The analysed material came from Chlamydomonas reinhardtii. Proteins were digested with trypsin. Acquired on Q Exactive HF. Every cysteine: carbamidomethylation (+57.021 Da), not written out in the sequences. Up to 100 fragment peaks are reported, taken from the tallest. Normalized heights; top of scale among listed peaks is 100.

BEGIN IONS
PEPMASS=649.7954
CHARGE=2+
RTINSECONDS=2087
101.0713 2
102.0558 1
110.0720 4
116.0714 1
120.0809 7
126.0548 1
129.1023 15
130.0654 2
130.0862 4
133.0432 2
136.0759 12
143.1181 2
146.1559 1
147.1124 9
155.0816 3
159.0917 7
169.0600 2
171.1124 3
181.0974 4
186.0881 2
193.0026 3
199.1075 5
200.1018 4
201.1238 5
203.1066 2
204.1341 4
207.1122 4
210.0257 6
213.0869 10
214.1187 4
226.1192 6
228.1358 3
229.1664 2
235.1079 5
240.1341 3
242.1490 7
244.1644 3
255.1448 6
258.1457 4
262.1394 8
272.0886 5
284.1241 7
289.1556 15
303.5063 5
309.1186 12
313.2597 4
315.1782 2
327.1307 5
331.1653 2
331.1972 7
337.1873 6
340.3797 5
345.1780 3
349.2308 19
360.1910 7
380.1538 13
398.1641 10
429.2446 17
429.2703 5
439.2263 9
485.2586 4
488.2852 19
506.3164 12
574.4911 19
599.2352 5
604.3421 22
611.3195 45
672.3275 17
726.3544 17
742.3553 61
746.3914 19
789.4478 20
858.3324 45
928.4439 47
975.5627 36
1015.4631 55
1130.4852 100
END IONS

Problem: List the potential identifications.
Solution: APDSWMATYTR 99%

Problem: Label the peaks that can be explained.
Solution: 439.2263 -> y3, 611.3195 -> y5, 742.3553 -> y6, 928.4439 -> y7, 1015.4631 -> y8, 1130.4852 -> y9, 284.1241 -> b3, 136.0759 -> immonium Y, 159.0917 -> immonium W